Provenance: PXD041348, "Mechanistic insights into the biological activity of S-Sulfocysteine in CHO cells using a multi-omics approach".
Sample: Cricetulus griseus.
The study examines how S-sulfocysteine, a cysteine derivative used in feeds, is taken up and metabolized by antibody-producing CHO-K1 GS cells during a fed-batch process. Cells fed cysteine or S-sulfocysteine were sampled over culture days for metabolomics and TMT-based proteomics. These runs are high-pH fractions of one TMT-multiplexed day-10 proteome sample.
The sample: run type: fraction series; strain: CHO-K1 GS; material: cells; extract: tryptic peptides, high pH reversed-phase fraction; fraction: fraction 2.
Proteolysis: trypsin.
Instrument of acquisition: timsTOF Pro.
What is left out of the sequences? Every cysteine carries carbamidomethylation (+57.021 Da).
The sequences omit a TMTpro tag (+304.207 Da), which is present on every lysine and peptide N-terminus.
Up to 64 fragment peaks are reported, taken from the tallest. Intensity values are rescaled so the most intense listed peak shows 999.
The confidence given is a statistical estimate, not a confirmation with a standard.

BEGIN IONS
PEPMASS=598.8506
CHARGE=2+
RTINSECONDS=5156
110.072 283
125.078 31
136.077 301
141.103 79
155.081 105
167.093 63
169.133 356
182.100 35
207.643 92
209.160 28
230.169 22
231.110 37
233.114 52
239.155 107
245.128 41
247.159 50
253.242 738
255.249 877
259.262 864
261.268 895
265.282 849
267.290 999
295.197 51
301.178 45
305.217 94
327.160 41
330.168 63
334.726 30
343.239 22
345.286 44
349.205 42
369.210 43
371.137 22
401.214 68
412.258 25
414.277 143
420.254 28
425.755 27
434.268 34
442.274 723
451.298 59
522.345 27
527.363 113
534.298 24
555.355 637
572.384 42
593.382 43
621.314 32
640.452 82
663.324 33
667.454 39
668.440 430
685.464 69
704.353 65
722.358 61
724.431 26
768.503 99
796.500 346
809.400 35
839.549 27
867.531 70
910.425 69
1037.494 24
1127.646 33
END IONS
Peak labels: y2 at 233.114 | y3 at 330.168 | b1 at 442.274 | b2 at 555.355 | b3 at 668.440 | b4 at 796.500 | b5 at 867.531 | b5(2+) at 434.268 | b5-17(2+) at 425.755 | a1 at 414.277 | a2 at 527.363 | a3 at 640.452 | a4 at 768.503 | imm. H at 110.072
Proposed peptide: HLLQAPVD
Reliability: 0.98
Mods: only the fixed ones
Theoretical neutral mass: 1195.6886 Da
Matched intensity: 28%
Bonds covered: 6 of 7
From protein: Protein transport protein SEC23 (Sec23a, G3HGF9)
Location: 683-690
Taxon: Cricetulus griseus
Neutral mass: 1195.687 Da